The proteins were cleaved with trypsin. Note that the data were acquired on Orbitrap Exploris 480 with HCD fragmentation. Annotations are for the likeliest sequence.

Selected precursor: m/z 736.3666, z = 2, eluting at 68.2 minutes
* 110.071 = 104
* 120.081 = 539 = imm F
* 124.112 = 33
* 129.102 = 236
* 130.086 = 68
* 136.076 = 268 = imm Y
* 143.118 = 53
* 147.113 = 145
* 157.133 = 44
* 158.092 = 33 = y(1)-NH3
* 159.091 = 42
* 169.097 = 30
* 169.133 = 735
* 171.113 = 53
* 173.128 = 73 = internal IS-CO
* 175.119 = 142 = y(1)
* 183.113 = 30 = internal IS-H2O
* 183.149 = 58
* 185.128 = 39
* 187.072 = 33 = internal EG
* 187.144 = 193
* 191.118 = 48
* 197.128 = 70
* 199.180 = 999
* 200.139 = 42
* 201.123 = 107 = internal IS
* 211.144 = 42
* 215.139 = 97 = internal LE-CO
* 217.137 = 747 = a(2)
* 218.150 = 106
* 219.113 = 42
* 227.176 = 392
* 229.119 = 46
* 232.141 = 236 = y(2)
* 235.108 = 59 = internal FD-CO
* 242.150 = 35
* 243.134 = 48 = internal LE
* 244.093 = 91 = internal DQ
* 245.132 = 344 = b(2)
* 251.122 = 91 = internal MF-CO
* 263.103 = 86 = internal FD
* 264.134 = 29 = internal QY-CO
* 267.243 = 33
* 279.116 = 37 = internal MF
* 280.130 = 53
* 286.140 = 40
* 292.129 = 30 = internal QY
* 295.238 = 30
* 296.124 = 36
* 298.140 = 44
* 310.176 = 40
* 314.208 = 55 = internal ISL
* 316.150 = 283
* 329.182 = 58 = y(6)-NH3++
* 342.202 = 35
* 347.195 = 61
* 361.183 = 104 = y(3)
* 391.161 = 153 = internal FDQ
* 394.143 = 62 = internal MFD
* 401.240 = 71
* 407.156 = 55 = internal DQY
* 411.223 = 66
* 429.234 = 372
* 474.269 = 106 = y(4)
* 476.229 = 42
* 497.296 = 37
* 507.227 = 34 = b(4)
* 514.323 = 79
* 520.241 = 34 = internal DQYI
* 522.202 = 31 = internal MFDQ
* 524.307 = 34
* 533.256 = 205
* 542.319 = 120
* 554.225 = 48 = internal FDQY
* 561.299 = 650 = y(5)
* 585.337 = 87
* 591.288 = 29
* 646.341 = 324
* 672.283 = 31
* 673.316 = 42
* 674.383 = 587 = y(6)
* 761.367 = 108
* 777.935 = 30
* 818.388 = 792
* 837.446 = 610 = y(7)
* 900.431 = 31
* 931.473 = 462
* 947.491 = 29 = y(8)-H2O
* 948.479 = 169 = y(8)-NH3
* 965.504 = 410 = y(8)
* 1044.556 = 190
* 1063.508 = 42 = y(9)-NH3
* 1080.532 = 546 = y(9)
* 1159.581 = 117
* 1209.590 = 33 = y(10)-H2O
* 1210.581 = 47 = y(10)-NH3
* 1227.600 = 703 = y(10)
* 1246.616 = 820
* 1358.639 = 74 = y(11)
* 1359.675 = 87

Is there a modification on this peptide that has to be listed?
Nope.

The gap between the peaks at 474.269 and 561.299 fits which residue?
Difference 87.030, in line with serine (S) (residue mass 87.032).

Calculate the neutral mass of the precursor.
The expression (m/z − 1.00728) × 2 evaluates to 1470.719 Da.

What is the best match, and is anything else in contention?
LMFDQYISLEGR
Reliability: very high